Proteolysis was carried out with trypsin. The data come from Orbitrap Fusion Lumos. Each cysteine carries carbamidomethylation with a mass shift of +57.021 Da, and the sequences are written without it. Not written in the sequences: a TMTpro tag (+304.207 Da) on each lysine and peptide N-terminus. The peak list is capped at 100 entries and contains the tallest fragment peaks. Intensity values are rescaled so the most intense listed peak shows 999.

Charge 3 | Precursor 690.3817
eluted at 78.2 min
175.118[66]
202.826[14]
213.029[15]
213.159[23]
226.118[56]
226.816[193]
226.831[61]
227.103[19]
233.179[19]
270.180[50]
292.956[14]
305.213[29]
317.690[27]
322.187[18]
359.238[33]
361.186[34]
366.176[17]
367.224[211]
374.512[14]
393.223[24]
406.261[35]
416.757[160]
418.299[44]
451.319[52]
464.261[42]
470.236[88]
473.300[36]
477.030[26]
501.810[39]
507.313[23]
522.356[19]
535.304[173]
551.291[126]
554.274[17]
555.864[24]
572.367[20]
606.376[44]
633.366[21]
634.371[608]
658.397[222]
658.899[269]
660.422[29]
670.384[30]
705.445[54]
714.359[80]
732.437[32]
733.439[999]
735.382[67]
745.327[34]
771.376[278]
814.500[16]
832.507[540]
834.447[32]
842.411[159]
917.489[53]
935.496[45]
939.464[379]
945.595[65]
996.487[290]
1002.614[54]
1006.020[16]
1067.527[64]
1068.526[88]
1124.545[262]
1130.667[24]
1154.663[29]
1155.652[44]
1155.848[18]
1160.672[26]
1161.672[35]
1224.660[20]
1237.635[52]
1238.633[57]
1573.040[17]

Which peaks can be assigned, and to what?
175.118,y1
322.187,y2
393.223,y3
464.261,y4
551.291,y5
714.359,y6
771.376,y7
842.411,y8
939.464,y9
470.236,y9^2
996.487,y10
1067.527,y11
1124.545,y12
1237.635,y13
406.261,b1
535.304,b2
634.371,b3
733.439,b4
832.507,b5
945.595,b6
1002.614,b7
1130.667,b9
814.500,b5-18
507.313,a2
606.376,a3
705.445,a4
213.159,internal VL
226.118,internal AGP
270.180,internal VLG
305.213,whole tag
1238.633,y13 isotope

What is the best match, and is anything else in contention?
TQ[Deamidated]VVVLGAGPAGYSAAFR (0.99)

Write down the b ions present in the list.
b1, b2, b3, b4, b5, b6, b7 and b9.

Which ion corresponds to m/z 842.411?
It is y8 at m/z 842.411: the last 8 residues (AGYSAAFR), charge 1+.